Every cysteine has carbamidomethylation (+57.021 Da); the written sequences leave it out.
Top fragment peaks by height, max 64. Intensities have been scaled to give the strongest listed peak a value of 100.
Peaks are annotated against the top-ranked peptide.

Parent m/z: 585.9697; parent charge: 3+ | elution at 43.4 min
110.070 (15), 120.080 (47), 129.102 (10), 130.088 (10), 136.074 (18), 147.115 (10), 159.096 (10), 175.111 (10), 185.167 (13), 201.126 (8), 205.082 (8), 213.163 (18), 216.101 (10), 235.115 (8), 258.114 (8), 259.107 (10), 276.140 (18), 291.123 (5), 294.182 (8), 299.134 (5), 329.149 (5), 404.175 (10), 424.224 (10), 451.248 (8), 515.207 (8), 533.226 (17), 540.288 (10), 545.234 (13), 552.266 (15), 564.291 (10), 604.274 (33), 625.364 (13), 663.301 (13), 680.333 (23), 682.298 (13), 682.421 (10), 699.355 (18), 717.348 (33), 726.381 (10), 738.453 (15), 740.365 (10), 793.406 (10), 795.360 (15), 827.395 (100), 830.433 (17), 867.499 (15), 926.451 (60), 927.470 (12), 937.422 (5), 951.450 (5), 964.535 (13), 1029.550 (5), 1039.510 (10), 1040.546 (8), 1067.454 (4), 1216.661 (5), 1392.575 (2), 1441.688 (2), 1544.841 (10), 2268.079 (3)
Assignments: 147.115 = y1; 294.182 = y2; 552.266 = y4; 680.333 = y5; 827.395 = y6; 926.451 = y7; 533.226 = b4; 604.274 = b5; 717.348 = b6; 830.433 = b7; 129.102 = y1-H2O; 130.088 = y1-NH3; 663.301 = y5-NH3; 259.107 = b2-NH3; 699.355 = b6-H2O; 120.080 = F immonium
Best candidate: QFQEAIIVFQEEFK, probability 98%
Modified residues: none
Theoretical neutral mass: 1754.8879 Da
Explained intensity: 50%
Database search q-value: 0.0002
Precursor neutral mass: 1754.887 Da
Stretches of unproven order: Q1-E4

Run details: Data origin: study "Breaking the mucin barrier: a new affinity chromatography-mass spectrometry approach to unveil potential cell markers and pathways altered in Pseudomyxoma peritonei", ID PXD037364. Species in the dataset: Homo sapiens and Trypanosoma cruzi cruzi. Digestion of the proteins employed trypsin. What were the spectra measured on? TripleTOF 6600.